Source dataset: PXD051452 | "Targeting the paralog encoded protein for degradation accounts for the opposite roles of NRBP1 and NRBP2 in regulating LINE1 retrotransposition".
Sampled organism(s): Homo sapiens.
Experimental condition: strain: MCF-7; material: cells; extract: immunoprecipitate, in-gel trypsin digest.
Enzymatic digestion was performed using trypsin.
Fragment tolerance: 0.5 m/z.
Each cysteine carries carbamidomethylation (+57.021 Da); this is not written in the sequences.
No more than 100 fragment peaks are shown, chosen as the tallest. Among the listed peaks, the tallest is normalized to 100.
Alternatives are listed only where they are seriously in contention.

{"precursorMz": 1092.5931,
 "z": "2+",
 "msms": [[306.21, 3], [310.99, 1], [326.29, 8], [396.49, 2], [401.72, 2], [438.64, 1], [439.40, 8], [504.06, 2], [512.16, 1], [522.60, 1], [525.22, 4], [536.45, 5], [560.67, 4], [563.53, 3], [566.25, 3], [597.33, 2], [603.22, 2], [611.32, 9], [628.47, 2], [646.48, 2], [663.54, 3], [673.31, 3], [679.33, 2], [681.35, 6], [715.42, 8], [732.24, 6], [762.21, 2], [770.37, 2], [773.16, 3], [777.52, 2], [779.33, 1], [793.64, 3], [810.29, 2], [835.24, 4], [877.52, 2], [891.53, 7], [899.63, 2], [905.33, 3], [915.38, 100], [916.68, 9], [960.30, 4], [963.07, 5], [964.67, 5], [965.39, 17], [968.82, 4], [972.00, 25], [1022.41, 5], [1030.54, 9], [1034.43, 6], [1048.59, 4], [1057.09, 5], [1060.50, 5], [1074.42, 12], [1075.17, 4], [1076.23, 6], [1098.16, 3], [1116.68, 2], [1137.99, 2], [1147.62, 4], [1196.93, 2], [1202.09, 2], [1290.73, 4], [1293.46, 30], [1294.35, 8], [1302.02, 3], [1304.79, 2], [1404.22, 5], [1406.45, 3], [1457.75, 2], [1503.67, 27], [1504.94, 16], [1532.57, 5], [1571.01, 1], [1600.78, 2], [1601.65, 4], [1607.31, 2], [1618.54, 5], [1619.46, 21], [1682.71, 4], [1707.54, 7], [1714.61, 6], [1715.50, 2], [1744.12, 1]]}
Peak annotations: y7 770.37 | y12 1293.46 | y14 +PL 1503.67 | y17++ +PLD 915.38 | y18++ +L 972.00 | b6 681.35 | b16 1714.61 | y15-NH3 1601.65 | a9 960.30 | y12 M+1 1294.35 | b16 M+1 1715.50
Sequence: [Delta:H(2)C(2)]-SELPLDPLPVPTEEGNPLLK
Reliability: high
Not ruled out: none found
Theoretical neutral mass: 2183.1726 Da
Share of listed intensity explained: 41%
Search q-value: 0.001
Protein's organism: Homo sapiens
Neutral mass: 2183.172 Da
Residues the ladder does not order: S1-E2, P4-D6, P7-L8, P9-E13, E14-N16, P17-K20